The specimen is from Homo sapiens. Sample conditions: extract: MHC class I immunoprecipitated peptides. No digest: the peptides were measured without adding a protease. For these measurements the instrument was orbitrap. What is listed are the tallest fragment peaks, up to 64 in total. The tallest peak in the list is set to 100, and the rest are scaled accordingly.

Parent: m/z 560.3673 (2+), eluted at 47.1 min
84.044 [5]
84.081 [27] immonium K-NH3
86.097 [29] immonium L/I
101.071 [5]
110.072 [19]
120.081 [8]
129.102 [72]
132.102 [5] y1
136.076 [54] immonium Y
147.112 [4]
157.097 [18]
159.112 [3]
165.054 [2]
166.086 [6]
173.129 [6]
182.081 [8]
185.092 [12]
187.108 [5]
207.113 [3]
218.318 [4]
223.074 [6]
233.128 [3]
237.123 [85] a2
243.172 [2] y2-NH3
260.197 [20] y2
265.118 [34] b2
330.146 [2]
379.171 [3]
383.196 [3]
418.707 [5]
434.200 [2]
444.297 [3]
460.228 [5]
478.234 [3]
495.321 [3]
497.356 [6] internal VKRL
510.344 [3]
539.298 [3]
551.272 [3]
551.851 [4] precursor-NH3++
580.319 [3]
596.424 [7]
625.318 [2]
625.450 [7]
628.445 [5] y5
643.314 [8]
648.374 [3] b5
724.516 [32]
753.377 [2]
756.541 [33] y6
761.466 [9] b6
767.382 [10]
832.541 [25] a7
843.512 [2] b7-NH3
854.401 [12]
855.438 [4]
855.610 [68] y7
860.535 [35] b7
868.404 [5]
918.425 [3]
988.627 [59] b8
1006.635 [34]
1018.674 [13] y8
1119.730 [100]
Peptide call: TYVKRLVKI (99%)
Modifications: none
Elemental formula: C53H94N14O12
Error: +2.2 ppm
Intensity explained: 53%
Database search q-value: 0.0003
From protein: Guanine nucleotide-binding protein subunit alpha-13 (GNA13, Q14344)